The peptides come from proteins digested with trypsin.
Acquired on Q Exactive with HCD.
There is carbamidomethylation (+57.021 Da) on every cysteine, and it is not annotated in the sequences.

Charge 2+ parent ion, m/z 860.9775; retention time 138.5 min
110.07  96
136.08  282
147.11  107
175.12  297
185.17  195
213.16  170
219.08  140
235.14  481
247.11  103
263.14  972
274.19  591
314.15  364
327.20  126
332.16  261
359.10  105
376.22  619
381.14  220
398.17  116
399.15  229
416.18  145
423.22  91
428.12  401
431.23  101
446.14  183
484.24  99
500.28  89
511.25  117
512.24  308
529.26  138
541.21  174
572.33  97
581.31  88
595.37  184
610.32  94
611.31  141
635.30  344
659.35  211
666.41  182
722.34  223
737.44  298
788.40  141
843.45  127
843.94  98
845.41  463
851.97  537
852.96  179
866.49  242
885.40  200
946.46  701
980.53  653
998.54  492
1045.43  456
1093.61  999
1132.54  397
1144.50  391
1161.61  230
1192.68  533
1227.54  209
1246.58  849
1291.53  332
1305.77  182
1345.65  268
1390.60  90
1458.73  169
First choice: QGTELVLNEAAGHLLR
ID confidence: high
Mods: none
Theoretical neutral mass: 1719.9268 Da
Precursor mass error: +7.9 ppm
Explained intensity: 31%
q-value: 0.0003
Source protein: Glutathione synthetase (GSS, A0A8V0ZV37)
Protein positions: 456-471
Measured neutral mass: 1719.940 Da
Fragment assignments:
110.07  96 immonium H
136.08  282 ?
147.11  107 ?
175.12  297 y1
185.17  195 ?
213.16  170 ?
219.08  140 ?
235.14  481 ?
247.11  103 ?
263.14  972 ?
274.19  591 ?
314.15  364 ?
327.20  126 internal VLN
332.16  261 ?
359.10  105 ?
376.22  619 ?
381.14  220 ?
398.17  116 b4-H2O
399.15  229 b4-NH3
416.18  145 b4
423.22  91 ?
428.12  401 ?
431.23  101 ?
446.14  183 ?
484.24  99 ?
500.28  89 ?
511.25  117 b5-H2O
512.24  308 b5-NH3
529.26  138 b5
541.21  174 ?
572.33  97 ?
581.31  88 ?
595.37  184 y5
610.32  94 b6-H2O
611.31  141 b6-NH3
635.30  344 ?
659.35  211 ?
666.41  182 y6
722.34  223 ?
737.44  298 y7
788.40  141 ?
843.45  127 ?
843.94  98 ?
845.41  463 ?
851.97  537 prec-H2O++
852.96  179 ?
866.49  242 y8
885.40  200 ?
946.46  701 ?
980.53  653 y9
998.54  492 ?
1045.43  456 ?
1093.61  999 y10
1132.54  397 ?
1144.50  391 ?
1161.61  230 ?
1192.68  533 y11
1227.54  209 ?
1246.58  849 ?
1291.53  332 ?
1305.77  182 y12
1345.65  268 ?
1390.60  90 ?
1458.73  169 ?
Probably mixed in: YVLVNWTGEGVNDVR, 2+, precursor 860.94. Ions: 263.14 [b2] | 274.19 [y2] | 376.22 [b3] | 659.35 [y6] | 845.41 [y8] | 946.46 [y9] | 1132.54 [y10] | 1246.58 [y11] | 1345.65 [y12] | 1458.73 [y13]